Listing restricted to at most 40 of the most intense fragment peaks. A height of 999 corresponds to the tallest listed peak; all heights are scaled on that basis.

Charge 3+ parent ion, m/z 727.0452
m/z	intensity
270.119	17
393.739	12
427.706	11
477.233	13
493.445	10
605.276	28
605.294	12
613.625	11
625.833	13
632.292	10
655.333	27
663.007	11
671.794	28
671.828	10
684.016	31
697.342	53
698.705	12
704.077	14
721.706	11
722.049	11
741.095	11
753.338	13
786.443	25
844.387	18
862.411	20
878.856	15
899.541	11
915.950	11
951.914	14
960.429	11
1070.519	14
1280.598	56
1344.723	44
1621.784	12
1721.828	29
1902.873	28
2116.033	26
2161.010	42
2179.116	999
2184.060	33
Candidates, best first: {"KAM[+15.9949]KGFGTDEQAIIDVVANR": "60%"}
Explained peaks: {"786.443": "y7+", "899.541": "y8+ +I", "605.276": "b11++", "1280.598": "b12+ +A", "697.342": "b13++ +I", "1621.784": "b15+ +ID", "632.292": "b12-NH3++", "2179.116": "prec+"}

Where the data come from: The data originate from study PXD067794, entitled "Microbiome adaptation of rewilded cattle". The biological material was derived from Bos taurus. The study examines the gut microbiome of a herd of rewilded cattle foraging on forest plants, grasses and seaweeds, using metagenomics, metaproteomics and plant DNA sequencing. Faecal samples from one collection period were analysed by metaproteomics to see which forages are digested and how microbial functions look. The sample: material: feces; setting: rewilded free-ranging herd, forest and coastal foraging; extract: microbial cell protein, in-gel tryptic digest. Protein cleavage by trypsin. Measured on timsTOF Pro.